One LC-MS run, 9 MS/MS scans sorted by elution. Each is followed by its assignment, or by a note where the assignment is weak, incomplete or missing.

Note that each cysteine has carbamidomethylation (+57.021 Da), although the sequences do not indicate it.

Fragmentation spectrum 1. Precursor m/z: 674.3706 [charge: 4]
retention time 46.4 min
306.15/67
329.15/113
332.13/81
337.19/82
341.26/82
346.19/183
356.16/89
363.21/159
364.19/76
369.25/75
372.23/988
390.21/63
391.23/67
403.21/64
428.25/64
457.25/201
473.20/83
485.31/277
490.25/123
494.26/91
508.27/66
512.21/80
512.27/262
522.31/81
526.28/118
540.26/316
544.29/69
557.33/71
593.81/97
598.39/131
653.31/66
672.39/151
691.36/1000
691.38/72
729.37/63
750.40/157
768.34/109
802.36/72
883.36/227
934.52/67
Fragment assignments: {"372.23": "y3 +PQK", "485.31": "y4 +L", "598.39": "y5 +I", "369.25": "b4", "934.52": "b9", "341.26": "a4", "428.25": "int. SVQI", "512.21": "int. PNAND"}
Match: AIAIMSHPIPNANDSHSVQIILPQK, 60%

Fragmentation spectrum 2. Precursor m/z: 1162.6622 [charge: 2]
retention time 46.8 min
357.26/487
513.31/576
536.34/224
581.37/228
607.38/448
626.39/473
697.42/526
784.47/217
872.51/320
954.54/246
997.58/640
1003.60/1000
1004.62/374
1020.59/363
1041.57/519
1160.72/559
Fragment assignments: {"357.26": "y3 +LPK", "872.51": "y7", "513.31": "b6", "626.39": "b7 +I", "697.42": "b8 +A", "784.47": "b9 +S", "997.58": "b12 +GGV"}
Match: LLGGATIASGGVMPNIHQHLLPK, 90%
Modified residues: none
Chemical formula: C104H174N30O28S
Precursor error: +11.3 ppm
Explained intensity: 45%
Backbone bonds with an ion: 7 of 22
Protein: Histone H2A (LOC123425799, F2D4K3)
Position in protein: 98-120

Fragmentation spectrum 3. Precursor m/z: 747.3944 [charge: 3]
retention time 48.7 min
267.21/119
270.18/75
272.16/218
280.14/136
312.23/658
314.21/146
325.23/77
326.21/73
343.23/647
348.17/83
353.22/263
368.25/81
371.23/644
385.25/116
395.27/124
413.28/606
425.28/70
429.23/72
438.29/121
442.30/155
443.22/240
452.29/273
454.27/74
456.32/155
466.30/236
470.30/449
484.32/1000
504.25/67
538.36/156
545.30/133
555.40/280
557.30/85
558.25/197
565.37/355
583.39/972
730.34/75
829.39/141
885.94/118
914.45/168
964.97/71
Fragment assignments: {"443.22": "y3 +HMR", "558.25": "y4 +D", "914.45": "y7 +DLK", "829.39": "y14^2", "885.94": "y15^2 +L", "964.97": "y17^2 +TG", "312.23": "b3 +VLV", "413.28": "b4 +T", "470.30": "b5 +G", "583.39": "b6 +L", "395.27": "b4-H2O", "452.29": "b5-H2O", "565.37": "b6-H2O", "442.30": "a5", "272.16": "int. TGL", "314.21": "int. LVT", "371.23": "int. LVTG"}
Match: VLVTGLPSSASWQDLKDHMR, 90%
Modified residues: none
Chemical formula: C98H158N28O30S
Precursor error: +8.7 ppm
Explained intensity: 57%
Backbone bonds with an ion: 7 of 19

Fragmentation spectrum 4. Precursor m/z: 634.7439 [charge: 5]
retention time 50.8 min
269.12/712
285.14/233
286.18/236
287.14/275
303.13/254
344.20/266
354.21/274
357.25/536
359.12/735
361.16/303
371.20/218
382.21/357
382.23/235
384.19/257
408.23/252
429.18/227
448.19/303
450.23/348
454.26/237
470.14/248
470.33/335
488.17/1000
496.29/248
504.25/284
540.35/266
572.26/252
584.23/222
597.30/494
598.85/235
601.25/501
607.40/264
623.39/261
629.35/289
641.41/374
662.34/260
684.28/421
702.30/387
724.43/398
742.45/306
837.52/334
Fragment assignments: {"357.25": "y3 +LPK", "470.33": "y4 +L", "607.40": "y5 +H", "598.85": "y10^2", "359.12": "b3 +NDE", "488.17": "b4 +E", "601.25": "b5 +L", "702.30": "b6 +T", "584.23": "b5-NH3", "684.28": "b6-H2O", "286.18": "int. ATI", "287.14": "int. GGAT", "361.16": "int. GGVM(ox)"}
Match: NDEELTKLLGGATIASGGVM(ox)PNIHQHLLPK, 90%
Modified residues: oxidation on M20
Chemical formula: C138H229N39O44S
Precursor error: +7.2 ppm
Explained intensity: 40%
Backbone bonds with an ion: 8 of 29
Protein: Histone H2A (LOC123425799, F2D4K3)
Position in protein: 91-120

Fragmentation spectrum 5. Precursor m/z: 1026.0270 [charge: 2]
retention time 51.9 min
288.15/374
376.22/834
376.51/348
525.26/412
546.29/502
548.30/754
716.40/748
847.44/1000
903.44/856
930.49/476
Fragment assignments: {"376.22": "y3 +TQK", "548.30": "y5 +TA", "903.44": "y8 +HAM(ox)", "546.29": "b5", "716.40": "b7 +GL", "847.44": "b8 +M", "930.49": "b9-H2O"}
Match: FGIVEGLMTTVHAM(ox)TATQK, 90%
Modified residues: oxidation on M14
Chemical formula: C89H147N23O28S2
Precursor error: +8.1 ppm
Explained intensity: 82%
Backbone bonds with an ion: 6 of 18
Protein: Glyceraldehyde-3-phosphate dehydrogenase 2, cytosolic (GAPC, P08477)
Position in protein: 138-156

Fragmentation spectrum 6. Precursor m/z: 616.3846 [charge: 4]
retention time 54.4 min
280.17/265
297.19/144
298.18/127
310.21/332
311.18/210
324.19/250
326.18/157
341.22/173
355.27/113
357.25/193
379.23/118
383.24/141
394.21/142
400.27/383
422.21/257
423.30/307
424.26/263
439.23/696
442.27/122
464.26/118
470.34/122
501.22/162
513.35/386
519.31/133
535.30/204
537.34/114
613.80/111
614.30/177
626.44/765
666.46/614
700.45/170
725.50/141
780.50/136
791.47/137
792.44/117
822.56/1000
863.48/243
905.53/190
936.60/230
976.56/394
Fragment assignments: {"400.27": "y3 +PKR", "513.35": "y4 +L", "626.44": "y5 +L", "725.50": "y6 +V", "822.56": "y7 +P", "936.60": "y8 +N", "383.24": "y3-NH3", "537.34": "b6-H2O", "310.21": "int. VLP", "311.18": "int. NPV", "341.22": "int. LAGV", "423.30": "int. PVLL", "424.26": "int. VLPN", "439.23": "int. PNIN"}
Match: LLAGVTIAHGGVLPNINPVLLPKR, 90%
Modified residues: none
Chemical formula: C114H196N32O28
Precursor error: +8.0 ppm
Explained intensity: 51%
Backbone bonds with an ion: 6 of 23

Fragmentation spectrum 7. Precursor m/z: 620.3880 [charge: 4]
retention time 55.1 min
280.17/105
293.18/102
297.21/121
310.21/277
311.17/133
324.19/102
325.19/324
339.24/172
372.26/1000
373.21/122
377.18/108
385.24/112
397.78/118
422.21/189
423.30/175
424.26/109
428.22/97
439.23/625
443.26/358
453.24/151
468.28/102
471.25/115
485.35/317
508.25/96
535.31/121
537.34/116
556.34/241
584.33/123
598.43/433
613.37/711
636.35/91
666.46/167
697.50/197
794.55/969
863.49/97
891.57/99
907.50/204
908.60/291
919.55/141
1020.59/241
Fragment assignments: {"372.26": "y3 +PKK", "485.35": "y4 +L", "598.43": "y5 +L", "697.50": "y6 +V", "794.55": "y7 +P", "397.78": "y7^2", "908.60": "y8 +N", "385.24": "b4", "891.57": "y8-NH3", "310.21": "b3-H2O", "311.17": "int. NPV", "325.19": "int. IPN", "339.24": "int. LPK", "423.30": "int. PVLL", "424.26": "int. VIPN", "439.23": "int. PNIN"}
Match: LLTGITIAHGGVIPNINPVLLPKK, 90%
Modified residues: none
Chemical formula: C116H200N30O29
Precursor error: +5.3 ppm
Explained intensity: 57%
Backbone bonds with an ion: 7 of 23
Protein: Histone H2A (LOC123403336, A0A8I6XRZ9)
Position in protein: 110-133

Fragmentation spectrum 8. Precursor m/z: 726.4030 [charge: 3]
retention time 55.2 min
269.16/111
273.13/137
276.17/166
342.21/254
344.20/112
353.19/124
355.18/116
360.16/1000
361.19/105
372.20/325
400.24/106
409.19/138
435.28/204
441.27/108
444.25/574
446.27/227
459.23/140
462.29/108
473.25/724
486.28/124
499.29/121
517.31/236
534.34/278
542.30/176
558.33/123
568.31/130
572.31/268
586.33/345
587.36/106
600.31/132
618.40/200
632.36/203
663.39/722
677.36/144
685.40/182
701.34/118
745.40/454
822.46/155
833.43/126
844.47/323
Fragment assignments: {"435.28": "y3 +FLR", "534.34": "y4 +V", "663.39": "y5 +E", "360.16": "b3 +LMD", "473.25": "b4 +L", "586.33": "b5 +I", "685.40": "b6 +V", "822.46": "b7 +H", "517.31": "y4-NH3", "444.25": "y7-H2O^2", "844.47": "y14-NH3^2", "568.31": "b5-H2O", "558.33": "a5", "342.21": "int. DLI", "441.27": "int. DLIV"}
Match: LMDLIVHSLYSNKEVFLR, 90%
Modified residues: none
Chemical formula: C100H161N25O27S
Precursor error: +7.2 ppm
Explained intensity: 57%
Backbone bonds with an ion: 8 of 17
Protein: Predicted protein (LOC123399692, F2E2M4)
Position in protein: 120-137

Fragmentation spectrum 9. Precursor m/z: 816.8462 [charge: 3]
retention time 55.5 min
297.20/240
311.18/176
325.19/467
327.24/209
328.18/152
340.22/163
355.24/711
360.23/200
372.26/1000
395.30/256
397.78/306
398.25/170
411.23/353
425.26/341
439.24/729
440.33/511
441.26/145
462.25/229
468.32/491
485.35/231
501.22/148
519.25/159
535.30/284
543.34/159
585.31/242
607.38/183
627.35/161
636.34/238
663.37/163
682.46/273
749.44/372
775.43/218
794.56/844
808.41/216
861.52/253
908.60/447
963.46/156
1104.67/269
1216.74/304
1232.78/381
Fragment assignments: {"372.26": "y3 +PKK", "485.35": "y4 +L", "794.56": "y7 +PVL", "397.78": "y7^2", "908.60": "y8 +N", "1232.78": "y11 +PNI", "355.24": "b4", "468.32": "b5 +I", "682.46": "b7 +TI", "1216.74": "b13", "327.24": "a4", "440.33": "a5", "325.19": "int. IPN"}
Match: LLAGITIAHGGVIPNINPVLLPKK, 90%
Modified residues: none
Chemical formula: C115H198N30O28
Precursor error: +7.2 ppm
Explained intensity: 49%
Backbone bonds with an ion: 8 of 23

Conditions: Species: Hordeum vulgare. The study characterises the proteome of barley mitotic metaphase chromosomes purified by flow cytometric sorting, testing several nuclease-assisted protein extraction and peptide fractionation protocols. Enrichment of chromosomal proteins was assessed against the original root-tip homogenate and the chromosome-depleted fraction. Formaldehyde-fixed flow-sorted chromosomes were decrosslinked by heat, DNA digested by nuclease, proteins digested with trypsin in-gel or in-solution, peptides fractionated by SCX or reversed-phase microgradient, then nanoLC-MS/MS on a maXis UHR-Q-TOF, top-5 data-dependent CID. Recorded for this sample: strain: Morex. Enzyme: trypsin. The mass spectrometer was maXis.